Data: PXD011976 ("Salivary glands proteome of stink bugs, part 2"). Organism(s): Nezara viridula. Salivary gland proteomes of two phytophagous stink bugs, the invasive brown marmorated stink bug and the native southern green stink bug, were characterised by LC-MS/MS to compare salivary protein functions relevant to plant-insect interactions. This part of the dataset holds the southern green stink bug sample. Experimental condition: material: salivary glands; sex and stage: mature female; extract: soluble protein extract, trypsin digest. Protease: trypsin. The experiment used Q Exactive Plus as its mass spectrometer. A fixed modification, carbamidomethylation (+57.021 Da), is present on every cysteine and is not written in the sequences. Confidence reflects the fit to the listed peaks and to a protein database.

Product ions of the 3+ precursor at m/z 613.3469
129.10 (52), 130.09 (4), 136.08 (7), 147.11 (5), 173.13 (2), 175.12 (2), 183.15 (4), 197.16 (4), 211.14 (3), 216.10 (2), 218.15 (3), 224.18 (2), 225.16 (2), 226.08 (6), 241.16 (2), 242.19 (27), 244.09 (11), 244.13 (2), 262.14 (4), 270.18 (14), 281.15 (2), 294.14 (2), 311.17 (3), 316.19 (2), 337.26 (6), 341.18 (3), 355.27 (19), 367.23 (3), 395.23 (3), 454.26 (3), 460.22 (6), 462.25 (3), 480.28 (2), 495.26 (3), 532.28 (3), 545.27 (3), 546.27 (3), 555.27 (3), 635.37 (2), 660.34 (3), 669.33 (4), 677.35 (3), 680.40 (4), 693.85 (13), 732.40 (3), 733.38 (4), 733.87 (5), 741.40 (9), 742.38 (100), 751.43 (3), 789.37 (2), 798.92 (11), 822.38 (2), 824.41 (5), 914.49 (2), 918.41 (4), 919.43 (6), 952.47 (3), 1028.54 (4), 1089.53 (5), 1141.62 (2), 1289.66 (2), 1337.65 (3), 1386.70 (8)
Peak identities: 147.11: y1, 262.14: y2, 462.25: y4, 677.35: y6, 824.41: y7, 952.47: y8, 1089.53: y9, 545.27: y9(2+), 1386.70: y12, 693.85: y12(2+), 742.38: y13(2+), 495.26: y13(3+), 798.92: y14(2+), 242.19: b2, 355.27: b3, 732.40: b13(2+), 129.10: y1-H2O, 130.09: y1-NH3, 244.13: y2-H2O, 733.38: y13-H2O(2+), 224.18: b2-H2O, 225.16: b2-NH3, 337.26: b3-H2O, 218.15: b4-NH3(2+), 183.15: internal IP-CO, 211.14: internal IP, 216.10: internal SQ, 395.23: internal IPPS, 532.28: internal PPSIH
Candidates, best first:
#1 LKIPPSIHQFSQSLDK	99%
Mods: none
Formula: C84H136N22O24
Error: +4.9 ppm
Share of listed intensity explained: 69%
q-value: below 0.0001
Protein: 60S ribosomal protein L7a (NEZAVI_LOCUS724, A0A9P0H139)
Protein's organism: Nezara viridula
Order taken from the database: L1-K2, P5-I7, S11-Q12